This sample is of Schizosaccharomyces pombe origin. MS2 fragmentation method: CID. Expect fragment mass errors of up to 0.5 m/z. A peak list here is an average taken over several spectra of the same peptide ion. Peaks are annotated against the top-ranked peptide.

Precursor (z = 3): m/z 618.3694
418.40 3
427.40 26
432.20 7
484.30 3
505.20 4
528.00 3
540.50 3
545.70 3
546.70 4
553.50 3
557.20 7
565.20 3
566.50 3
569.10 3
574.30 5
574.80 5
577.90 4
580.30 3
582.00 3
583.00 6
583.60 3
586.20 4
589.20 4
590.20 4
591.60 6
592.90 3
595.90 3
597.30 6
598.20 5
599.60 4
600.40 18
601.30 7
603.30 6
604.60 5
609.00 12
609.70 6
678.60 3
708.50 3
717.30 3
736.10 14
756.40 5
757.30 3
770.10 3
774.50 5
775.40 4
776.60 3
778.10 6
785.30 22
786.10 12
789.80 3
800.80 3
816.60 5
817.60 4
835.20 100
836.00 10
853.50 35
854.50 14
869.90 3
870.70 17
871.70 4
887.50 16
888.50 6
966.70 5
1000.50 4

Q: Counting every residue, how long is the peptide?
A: It contains 16 residues.

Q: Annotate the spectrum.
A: y7 (853.50), y7²⁺ (427.40), y8 +L (966.70), y12²⁺ (736.10), y13²⁺ +V (785.30), y14²⁺ +V (835.20), y15²⁺ +A (870.70), b7 (774.50), b8 +I (887.50), y7 iso1 (854.50), b8 iso1 (888.50)

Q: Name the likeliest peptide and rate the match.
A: IAVVDLYILPPLVHYK (0.99)

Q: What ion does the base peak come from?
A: The ion observed at m/z 835.20 is y14²⁺. It represents the last 14 residues (VVDLYILPPLVHYK), charge 2+.

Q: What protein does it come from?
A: Transcriptional regulatory protein rxt3 (rxt3, O94707), residues 273 to 288.

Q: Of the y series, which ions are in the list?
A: y7, y8, y12, y13, y14 and y15.